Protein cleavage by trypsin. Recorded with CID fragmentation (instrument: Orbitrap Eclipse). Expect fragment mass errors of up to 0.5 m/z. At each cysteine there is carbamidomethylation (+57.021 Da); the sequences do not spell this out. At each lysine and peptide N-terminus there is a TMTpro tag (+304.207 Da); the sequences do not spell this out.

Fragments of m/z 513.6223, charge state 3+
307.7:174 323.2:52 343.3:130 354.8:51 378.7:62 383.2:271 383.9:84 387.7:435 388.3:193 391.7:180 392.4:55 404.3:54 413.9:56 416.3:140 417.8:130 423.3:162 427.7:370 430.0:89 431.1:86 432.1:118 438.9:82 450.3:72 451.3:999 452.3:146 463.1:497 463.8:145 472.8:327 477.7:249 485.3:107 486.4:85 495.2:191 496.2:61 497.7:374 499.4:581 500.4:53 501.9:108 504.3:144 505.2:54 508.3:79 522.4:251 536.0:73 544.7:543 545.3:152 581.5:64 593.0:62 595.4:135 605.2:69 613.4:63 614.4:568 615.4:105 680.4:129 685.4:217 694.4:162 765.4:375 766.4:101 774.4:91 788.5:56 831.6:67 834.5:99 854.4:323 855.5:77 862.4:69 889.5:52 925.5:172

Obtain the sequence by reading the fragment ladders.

Precursor: m/z 513.6223; charge: 3+; neutral mass: 1537.845 Da.

With water plus a proton (19.018) as the starting point, the y ladder from the C-terminus reads:
y1 451.3: +432.3 = K(+304.21)
y2 614.4: +163.1 = Y
y3 774.4: +160.0 = C(+57.02)
Step from the last y ion to MH+: 764.5 = a gap, not read here

b ladder (N-terminus first), start = proton (1.007):
b2 581.5: +580.5 = a gap that could be E + F, or E + M(+15.99), or L/I + Y, after taking off the terminal +304.21
b3 694.4: +112.9 = L/I
b4 765.4: +71.0 = A
b5 925.5: +160.1 = C(+57.02)
Subtracting water and the last b ion from MH+: 595.3 = a gap that could be K(+304.21) + Y

That gives (580.5 Da)LACYK; these steps do not settle the rest. L stands for leucine or isoleucine, which have the same mass.

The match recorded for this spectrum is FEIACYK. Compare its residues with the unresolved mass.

[TMTpro]-FE weighs 580.318, for the gap of 580.5.
Calculated mass 1537.846 Da; observed 1537.845 Da.

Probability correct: 0.99
Fragment ions: 307.7: y2++ | 383.2: b4++ | 387.7: y3++ | 423.3: y4++ | 451.3: y1 | 463.1: b5++ | 544.7: b6++ or y6++ | 581.5: b2 | 614.4: y2 | 615.4: y2 13C | 694.4: b3 | 765.4: b4 | 766.4: b4 13C | 774.4: y3 | 925.5: b5